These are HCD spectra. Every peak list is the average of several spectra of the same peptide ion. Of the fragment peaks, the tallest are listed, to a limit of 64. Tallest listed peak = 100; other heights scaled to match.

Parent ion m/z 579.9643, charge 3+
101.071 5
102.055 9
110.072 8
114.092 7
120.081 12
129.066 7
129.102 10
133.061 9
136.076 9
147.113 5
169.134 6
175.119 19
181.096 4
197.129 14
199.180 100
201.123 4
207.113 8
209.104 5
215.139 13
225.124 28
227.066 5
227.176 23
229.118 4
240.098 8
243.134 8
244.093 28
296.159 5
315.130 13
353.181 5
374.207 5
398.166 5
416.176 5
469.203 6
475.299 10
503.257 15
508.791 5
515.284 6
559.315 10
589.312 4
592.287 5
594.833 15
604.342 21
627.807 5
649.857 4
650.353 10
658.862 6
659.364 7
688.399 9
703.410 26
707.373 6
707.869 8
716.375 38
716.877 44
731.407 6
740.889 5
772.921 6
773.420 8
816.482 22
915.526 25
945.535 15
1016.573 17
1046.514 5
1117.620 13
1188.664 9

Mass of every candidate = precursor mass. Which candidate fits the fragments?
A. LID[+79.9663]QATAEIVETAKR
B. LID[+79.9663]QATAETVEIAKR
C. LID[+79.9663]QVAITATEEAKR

A
The b and y ions that match come to 13 for A, 11 for B and 5 for C.

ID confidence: 99%
Fragment ions: 199.180 a2, 225.124 internal EI-H2O, 703.410 y6, 227.176 b2, 604.342 y5, 175.119 y1, 1016.573 y9, 945.535 y8, 594.833 y11++, 1117.620 y10, 215.139 internal EI-CO, 559.315 y10++, 650.353 y12-NH3++, 475.299 y4, 102.055 imm(E), 1188.664 y11, 243.134 internal EI, 659.364 y12++ 13C, 658.862 y12++, 508.791 y9++, 101.071 imm(Q), 649.857 y12-H2O++, 229.118 internal VE, 201.123 internal VE-CO